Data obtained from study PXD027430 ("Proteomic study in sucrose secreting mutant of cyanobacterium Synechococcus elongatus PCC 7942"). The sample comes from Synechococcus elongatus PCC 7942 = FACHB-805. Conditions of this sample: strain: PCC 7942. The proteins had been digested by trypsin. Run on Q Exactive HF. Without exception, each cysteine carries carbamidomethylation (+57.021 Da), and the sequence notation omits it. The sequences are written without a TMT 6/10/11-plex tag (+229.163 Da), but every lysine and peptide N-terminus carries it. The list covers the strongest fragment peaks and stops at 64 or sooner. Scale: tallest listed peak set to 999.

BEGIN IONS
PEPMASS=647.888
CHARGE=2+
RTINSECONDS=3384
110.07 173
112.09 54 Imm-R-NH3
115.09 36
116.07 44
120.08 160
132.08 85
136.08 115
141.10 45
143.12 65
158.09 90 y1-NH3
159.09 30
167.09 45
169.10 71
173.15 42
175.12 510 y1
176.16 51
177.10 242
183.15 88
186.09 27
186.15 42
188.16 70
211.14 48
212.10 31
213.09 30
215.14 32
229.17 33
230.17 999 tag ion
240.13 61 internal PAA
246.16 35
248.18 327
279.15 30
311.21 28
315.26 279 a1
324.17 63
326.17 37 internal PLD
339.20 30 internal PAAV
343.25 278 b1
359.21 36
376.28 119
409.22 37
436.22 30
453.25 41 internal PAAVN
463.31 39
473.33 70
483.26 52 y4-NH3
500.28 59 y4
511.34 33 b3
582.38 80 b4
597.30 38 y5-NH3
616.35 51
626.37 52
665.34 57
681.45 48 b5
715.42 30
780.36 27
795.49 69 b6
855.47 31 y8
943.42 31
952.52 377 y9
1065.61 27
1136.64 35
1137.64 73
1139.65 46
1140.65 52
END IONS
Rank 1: LPAAVNPLDR
How sure: almost certain
Could also be: -
Modified residues: only the fixed ones
Formula: C55[13C]4H100N15[15N]O16
Theoretical neutral mass: 1293.7608 Da
Backbone bonds with an ion: 7 of 9
Protein: L-threonylcarbamoyladenylate synthase (Synpcc7942_1864, Q31M25)
Observed mass: 1293.761 Da
Stretches of unproven order: P7-D9